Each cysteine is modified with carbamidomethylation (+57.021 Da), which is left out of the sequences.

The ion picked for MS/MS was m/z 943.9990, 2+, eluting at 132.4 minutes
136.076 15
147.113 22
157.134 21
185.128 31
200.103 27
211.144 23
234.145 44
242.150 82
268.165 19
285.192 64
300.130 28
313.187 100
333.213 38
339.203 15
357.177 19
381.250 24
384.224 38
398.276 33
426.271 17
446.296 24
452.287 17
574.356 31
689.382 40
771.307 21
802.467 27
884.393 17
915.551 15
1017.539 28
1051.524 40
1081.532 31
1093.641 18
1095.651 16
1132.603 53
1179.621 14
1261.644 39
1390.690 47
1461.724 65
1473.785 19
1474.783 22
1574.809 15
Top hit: LAGALAEEGCLLDQIVSK
Confidence: 75%
Observed mass: 1885.983 Da
Ion assignments: 147.11 -> y1+ | 157.13 -> a2+ | 185.13 -> b2+ | 200.10 -> int AGA | 234.15 -> y2+ | 242.15 -> b3+ | 285.19 -> a4+ | 313.19 -> b4+ | 333.21 -> y3+ | 357.18 -> int LDQ | 398.28 -> a5+ | 426.27 -> b5+ | 446.30 -> y4+ | 574.36 -> y5+ | 689.38 -> y6+ | 802.47 -> y7+ | 915.55 -> y8+ | 1132.60 -> y10+ | 1261.64 -> y11+ | 1390.69 -> y12+ | 1461.72 -> y13+ | 1574.81 -> y14+

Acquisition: The material is from Dicentrarchus labrax. Experimental condition: material: liver; time: 85 days of feeding. The digesting enzyme was trypsin. Data were collected on Q Exactive.